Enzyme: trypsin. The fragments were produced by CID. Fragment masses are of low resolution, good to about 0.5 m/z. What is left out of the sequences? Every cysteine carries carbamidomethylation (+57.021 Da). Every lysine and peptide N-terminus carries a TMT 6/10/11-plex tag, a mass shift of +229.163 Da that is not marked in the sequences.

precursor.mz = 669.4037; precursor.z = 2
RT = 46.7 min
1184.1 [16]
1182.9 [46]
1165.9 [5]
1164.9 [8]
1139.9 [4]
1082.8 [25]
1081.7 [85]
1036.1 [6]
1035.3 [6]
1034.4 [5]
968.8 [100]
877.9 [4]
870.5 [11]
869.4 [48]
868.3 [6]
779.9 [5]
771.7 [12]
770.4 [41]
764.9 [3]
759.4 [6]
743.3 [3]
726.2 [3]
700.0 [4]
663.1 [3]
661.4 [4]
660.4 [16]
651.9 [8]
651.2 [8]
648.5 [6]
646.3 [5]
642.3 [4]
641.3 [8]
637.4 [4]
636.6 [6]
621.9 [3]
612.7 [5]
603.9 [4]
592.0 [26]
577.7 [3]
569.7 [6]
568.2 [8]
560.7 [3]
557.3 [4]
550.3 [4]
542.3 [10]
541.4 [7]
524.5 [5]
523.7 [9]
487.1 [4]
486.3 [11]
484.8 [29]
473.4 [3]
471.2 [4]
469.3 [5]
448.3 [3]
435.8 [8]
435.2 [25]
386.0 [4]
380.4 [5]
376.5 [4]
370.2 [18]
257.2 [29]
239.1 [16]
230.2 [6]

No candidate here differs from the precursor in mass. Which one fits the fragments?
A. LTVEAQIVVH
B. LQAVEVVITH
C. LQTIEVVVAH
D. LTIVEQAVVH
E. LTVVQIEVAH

The answer is B. In terms of matched b and y ions, the counts are 2 for A, 12 for B, 3 for C, 2 for D and 4 for E.

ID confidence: 99%
Labelled peaks:
| m/z | ion |
|---|---|
| 239.1 | y2-H2O |
| 257.2 | y2 |
| 370.2 | y3 |
| 469.3 | y4 |
| 471.2 | b2 |
| 542.3 | b3 |
| 550.3 | y5-H2O |
| 568.2 | y5 |
| 641.3 | b4 |
| 642.3 | b4 isotope |
| 660.4 | parent-H2O^2 |
| 770.4 | b5 |
| 869.4 | b6 |
| 870.5 | b6 isotope |
| 968.8 | b7 |
| 1081.7 | b8 |
| 1082.8 | b8 isotope |
| 1164.9 | b9-H2O |
| 1165.9 | b9-H2O isotope |
| 1182.9 | b9 |